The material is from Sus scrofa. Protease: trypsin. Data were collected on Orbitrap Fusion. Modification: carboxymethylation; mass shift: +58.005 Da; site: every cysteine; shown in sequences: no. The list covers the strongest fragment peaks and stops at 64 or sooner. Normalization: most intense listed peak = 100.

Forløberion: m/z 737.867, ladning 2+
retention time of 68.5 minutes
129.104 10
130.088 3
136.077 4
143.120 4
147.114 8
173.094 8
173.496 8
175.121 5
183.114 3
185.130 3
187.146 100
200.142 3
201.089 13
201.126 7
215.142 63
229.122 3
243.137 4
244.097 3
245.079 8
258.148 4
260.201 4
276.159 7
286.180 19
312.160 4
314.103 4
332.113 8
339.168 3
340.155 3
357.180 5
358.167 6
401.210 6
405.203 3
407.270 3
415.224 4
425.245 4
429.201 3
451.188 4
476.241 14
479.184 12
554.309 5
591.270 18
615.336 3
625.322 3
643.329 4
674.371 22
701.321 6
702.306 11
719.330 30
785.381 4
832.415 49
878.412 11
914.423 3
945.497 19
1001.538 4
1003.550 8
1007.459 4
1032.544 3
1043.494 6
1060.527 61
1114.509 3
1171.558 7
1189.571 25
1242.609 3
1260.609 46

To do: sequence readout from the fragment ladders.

The precursor at m/z 737.867, charge 2+, has a neutral mass of 1473.719 Da.

From a start of water plus a proton (19.018), the y ions read from the C-terminal end:
y1 147.114: +128.096 = K
y2 276.159: +129.045 = E
y3 405.203: +129.044 = E
y4 476.241: +71.038 = A
y5 591.270: +115.029 = D
y6 719.330: +128.060 = Q
y7 832.415: +113.085 = L/I
y8 945.497: +113.082 = L/I
y9 1060.527: +115.030 = possibly D
y10 1189.571: +129.044 = E
y11 1260.609: +71.038 = A
Gap between the last y ion and the whole peptide (MH+): 214.12 = a gap consistent with L/I + T

b fragments, read from the N-terminus, starting with one proton (1.007):
b2 215.142: +214.135 = a gap consistent with L/I + T
b3 286.180: +71.038 = A
b4 415.224: +129.044 = E

Together the steps give {214.135}AE{115.030}LLQDAEEK, with each open stretch written as its mass. Leu and Ile weigh the same, so both are written L.

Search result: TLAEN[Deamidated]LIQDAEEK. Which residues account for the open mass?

The gap of 214.135 is TL, calculated 214.132.
The gap of 115.030 is N[Deamidated], calculated 115.027.
The whole peptide comes to 1473.720 Da, against 1473.719 measured.

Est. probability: 0.99
Fragment annotation:
- y1-H2O, 129.104
- y1-NH3, 130.088
- y1, 147.114
- int(AE-CO), 173.094
- int(LA), 185.130
- a2, 187.146
- int(AE), 201.089
- int(N[Deamidated]L-CO), 201.126
- b2, 215.142
- int(N[Deamidated]L), 229.122
- int(QD), 244.097
- int(EN[Deamidated]), 245.079
- y2-H2O, 258.148
- y2, 276.159
- b3, 286.180
- int(EN[Deamidated]L-H2O), 340.155
- int(IQD), 357.180
- int(EN[Deamidated]L), 358.167
- y3, 405.203
- b4, 415.224
- int(LAEN[Deamidated]), 429.201
- y4, 476.241
- y5, 591.270
- b6-H2O, 625.322
- y6-H2O, 701.321
- y6-NH3, 702.306
- y6, 719.330
- y7, 832.415
- y8, 945.497
- y9-NH3, 1043.494
- y9, 1060.527
- y10-H2O, 1171.558
- y10, 1189.571
- y11-H2O, 1242.609
- y11, 1260.609